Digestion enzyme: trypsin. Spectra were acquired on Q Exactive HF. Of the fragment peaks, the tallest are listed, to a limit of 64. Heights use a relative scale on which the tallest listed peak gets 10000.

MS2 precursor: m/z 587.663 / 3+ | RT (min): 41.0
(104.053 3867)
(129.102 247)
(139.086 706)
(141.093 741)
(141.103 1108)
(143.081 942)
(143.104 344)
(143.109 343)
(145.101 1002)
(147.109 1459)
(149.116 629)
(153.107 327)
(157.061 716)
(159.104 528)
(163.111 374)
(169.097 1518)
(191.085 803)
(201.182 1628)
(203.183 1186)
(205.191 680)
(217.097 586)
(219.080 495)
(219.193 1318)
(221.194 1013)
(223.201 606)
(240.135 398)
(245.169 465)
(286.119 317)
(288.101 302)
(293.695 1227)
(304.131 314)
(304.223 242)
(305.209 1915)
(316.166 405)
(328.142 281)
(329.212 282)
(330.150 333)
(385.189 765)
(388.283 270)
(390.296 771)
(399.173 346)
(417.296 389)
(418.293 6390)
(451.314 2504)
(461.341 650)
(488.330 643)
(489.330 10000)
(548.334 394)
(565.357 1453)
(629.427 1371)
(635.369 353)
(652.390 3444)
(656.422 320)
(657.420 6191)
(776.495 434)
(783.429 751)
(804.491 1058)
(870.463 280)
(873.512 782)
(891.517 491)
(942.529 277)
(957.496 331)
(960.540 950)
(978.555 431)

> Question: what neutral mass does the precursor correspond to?
In daltons, 1759.967, from (m/z − 1.00728) × 3.

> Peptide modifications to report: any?
Yes, the peptide has an iTRAQ 8-plex tag on the N-terminus and an iTRAQ 8-plex tag on K11.

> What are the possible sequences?
[iTRAQ8plex]-IAPAFSSMSNK[iTRAQ8plex]
How sure: confident, 99%

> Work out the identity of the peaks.
451.314 [y1 +K[iTRAQ8plex]], 565.357 [y2 +N], 652.390 [y3 +S], 783.429 [y4 +M], 870.463 [y5 +S], 957.496 [y6 +S], 418.293 [b1 +[iTRAQ8plex]-I], 489.330 [b2 +A], 657.420 [b4 +PA], 804.491 [b5 +F], 891.517 [b6 +S], 978.555 [b7 +S], 548.334 [y2-NH3], 635.369 [y3-NH3], 873.512 [b6-H2O], 960.540 [b7-H2O], 390.296 [a1], 461.341 [a2], 629.427 [a4], 776.495 [a5], 141.103 [int. AP-CO], 169.097 [int. AP], 191.085 [int. SM-CO], 219.080 [int. SM], 240.135 [int. APA], 316.166 [int. PAF], 104.053 [Imm-M], 305.209 [intact tag]

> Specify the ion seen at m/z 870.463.
The peak at m/z 870.463 is assigned to y5, which represents the last 5 residues (SMSNK), charge 1+.

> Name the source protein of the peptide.
Thioredoxin-like protein 1 (A0A8C2Y4H4), residues 127 to 137 (other genes whose proteins hold it: 4).

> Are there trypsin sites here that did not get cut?
There are none.

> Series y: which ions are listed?
y1, y2, y3, y4, y5 and y6.